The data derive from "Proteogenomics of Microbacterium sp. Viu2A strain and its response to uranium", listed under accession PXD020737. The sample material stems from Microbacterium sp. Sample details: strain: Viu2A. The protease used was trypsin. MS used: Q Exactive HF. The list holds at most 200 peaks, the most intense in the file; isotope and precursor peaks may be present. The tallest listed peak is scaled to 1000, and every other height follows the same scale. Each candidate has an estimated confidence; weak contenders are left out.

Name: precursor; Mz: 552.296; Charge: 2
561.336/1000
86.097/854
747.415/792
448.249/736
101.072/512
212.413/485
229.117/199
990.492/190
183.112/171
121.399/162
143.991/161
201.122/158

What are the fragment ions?
- y4, 448.25
- y5, 561.34
- y6, 747.42
- y8, 990.49
- b2, 229.12
- a2, 201.12
- imm(L/I), 86.10
- imm(Q), 101.07

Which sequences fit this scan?
LDQWISVSR
Assignment confidence: very strong
Other contenders: none in contention